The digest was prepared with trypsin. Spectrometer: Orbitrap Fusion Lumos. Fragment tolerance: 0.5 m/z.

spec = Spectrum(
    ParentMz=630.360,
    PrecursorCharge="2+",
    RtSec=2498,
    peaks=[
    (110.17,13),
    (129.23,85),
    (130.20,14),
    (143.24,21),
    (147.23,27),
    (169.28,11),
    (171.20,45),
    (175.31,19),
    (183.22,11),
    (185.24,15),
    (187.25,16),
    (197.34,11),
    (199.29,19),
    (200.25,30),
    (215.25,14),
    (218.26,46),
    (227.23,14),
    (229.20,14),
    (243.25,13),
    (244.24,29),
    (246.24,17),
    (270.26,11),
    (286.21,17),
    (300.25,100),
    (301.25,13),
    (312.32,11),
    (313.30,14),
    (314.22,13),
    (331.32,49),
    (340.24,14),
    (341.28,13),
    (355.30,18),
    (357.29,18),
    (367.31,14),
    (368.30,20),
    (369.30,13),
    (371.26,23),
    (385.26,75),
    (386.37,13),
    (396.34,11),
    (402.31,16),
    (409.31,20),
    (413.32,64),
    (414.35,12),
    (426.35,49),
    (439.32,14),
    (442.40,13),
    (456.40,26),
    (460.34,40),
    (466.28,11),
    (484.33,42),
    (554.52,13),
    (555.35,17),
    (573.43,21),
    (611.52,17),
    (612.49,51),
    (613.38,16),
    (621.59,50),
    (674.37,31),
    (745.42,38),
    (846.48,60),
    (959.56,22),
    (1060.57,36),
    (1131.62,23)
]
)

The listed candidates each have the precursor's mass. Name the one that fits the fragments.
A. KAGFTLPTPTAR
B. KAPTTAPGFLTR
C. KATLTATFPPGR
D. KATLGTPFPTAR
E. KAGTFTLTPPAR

Answer: C (KATLTATFPPGR). Series b and y, matched ions: 5 for A, 4 for B, 13 for C, 10 for D and 5 for E.

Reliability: 99%
Assigned peaks:
  183.22 b2-17
  200.25 b2
  301.25 b3
  396.34 b4-18
  426.35 y4
  555.35 y5-18
  573.43 y5
  621.59 p-18^2
  674.37 y6
  745.42 y7
  846.48 y8
  959.56 y9
  1060.57 y10
  1131.62 y11